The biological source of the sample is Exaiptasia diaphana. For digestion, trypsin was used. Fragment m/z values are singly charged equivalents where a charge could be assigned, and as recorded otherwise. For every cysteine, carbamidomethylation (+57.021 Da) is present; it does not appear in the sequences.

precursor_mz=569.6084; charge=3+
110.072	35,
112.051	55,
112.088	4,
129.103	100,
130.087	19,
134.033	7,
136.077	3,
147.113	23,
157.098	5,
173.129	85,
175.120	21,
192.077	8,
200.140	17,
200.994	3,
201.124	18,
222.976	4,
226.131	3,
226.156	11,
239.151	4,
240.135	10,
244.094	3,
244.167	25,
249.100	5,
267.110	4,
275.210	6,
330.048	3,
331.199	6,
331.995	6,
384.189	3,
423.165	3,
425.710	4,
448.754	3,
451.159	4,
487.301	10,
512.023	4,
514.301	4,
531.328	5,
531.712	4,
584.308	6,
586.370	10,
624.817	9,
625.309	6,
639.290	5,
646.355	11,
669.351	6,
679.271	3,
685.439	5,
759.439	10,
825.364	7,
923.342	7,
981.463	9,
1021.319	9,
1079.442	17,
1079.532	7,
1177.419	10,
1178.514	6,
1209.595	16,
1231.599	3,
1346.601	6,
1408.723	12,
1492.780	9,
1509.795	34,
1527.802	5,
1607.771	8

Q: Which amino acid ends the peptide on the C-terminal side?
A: K = lysine.

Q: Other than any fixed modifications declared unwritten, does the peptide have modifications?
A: Yep: phosphorylation on S5.

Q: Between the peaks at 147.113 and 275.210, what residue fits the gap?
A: Gap of 128.097 observed, consistent with residue mass 128.095 for lysine (K).

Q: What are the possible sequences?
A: SLAKS(ph)DEHLDQQKK
Confidence: high, 99%
Other possibilities: none

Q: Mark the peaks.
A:
- imm H, 110.072
- y1-H2O, 129.103
- y1-NH3, 130.087
- y1, 147.113
- a2, 173.129
- b2, 201.124
- a3, 244.167
- y2, 275.210
- b8-H3PO4++, 425.710
- y7++, 448.754
- y4-NH3, 514.301
- y4, 531.328
- b6-H3PO4, 584.308
- y5, 646.355
- y11-H3PO4++, 669.351
- y6, 759.439
- y10-H3PO4, 1209.595
- y12-H3PO4, 1408.723

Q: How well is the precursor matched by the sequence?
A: Using the theoretical m/z of 569.6085, one obtains an error of -0.2 ppm.

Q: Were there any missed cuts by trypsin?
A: Missed after K4 and K13; count 2.

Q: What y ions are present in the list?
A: y1, y2, y4, y5, y6 and y7.

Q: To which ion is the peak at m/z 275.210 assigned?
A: m/z: 275.210 | Ion: y2 | Description: the last 2 residues (KK), charge 1+